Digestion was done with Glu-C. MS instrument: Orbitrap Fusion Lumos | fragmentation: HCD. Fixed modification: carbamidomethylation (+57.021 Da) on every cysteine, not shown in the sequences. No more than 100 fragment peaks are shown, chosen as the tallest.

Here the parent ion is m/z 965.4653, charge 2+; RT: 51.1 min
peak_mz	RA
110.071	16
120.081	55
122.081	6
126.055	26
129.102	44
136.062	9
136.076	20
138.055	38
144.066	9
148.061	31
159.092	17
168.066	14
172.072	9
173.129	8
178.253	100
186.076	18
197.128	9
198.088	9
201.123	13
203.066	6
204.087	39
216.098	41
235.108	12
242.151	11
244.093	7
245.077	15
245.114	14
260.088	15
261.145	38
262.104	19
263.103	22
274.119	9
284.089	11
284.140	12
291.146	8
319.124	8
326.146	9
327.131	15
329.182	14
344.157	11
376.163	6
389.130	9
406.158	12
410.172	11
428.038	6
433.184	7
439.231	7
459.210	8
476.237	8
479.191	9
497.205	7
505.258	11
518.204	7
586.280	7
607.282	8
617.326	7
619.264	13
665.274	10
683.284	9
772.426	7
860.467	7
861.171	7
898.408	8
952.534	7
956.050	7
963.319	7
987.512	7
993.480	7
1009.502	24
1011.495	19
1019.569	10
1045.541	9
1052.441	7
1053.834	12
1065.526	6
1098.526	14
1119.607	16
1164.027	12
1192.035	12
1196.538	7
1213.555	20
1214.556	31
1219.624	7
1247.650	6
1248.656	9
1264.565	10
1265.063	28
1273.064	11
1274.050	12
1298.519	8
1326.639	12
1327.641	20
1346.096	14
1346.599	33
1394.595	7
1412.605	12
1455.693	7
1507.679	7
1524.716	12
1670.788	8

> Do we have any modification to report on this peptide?
The answer is no.

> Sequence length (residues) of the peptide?
It has 16 residues.

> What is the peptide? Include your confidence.
FDFSWSKISDIQSQLE [99%]

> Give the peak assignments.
[(148.061, "y1"), (261.145, "y2"), (476.237, "y4"), (1247.650, "y11"), (263.103, "b2"), (410.172, "b3"), (497.205, "b4"), (683.284, "b5"), (898.408, "b7"), (1011.495, "b8"), (1098.526, "b9"), (1213.555, "b10"), (607.282, "b10++"), (1326.639, "b11"), (459.210, "y4-NH3"), (586.280, "y5-H2O"), (479.191, "b4-H2O"), (665.274, "b5-H2O"), (993.480, "b8-H2O"), (1196.538, "b10-NH3"), (1524.716, "b13-NH3"), (235.108, "a2"), (326.146, "QSQ-H2O internal"), (329.182, "IQS internal"), (344.157, "QSQ internal"), (120.081, "imm. F"), (159.092, "imm. W"), (1248.656, "y11 isotope"), (1327.641, "b11 isotope")]